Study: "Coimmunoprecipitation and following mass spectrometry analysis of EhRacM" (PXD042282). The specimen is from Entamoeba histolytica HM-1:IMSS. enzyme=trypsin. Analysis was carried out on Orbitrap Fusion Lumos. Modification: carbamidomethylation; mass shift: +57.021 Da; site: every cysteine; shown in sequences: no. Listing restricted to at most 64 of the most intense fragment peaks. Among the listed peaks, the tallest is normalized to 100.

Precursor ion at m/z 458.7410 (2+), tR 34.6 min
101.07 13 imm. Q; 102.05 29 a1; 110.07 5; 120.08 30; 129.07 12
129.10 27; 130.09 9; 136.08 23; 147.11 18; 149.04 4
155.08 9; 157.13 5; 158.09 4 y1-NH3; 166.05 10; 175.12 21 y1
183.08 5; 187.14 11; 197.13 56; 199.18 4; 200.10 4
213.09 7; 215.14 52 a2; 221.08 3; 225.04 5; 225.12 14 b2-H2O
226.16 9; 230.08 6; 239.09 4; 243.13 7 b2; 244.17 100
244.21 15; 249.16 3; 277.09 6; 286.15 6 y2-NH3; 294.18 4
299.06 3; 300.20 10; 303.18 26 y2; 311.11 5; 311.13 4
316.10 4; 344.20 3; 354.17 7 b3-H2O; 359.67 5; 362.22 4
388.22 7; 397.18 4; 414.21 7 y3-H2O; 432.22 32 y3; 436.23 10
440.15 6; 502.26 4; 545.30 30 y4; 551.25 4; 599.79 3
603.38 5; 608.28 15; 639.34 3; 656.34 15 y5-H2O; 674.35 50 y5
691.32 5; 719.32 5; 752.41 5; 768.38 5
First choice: EIEIEQR
Posterior probability: 0.99
Competing matches: none
Modifications: none
Molecular formula: C38H65N11O15
Error: +1.4 ppm
Share of listed intensity explained: 38%
Bond coverage: 5 of 6
Source protein: Uncharacterized protein (EHI_177190, C4LY33)
Protein positions: 198-204
Species: Entamoeba histolytica
Neutral mass: 915.467 Da
Order not fixed by the main ion series: E1-I2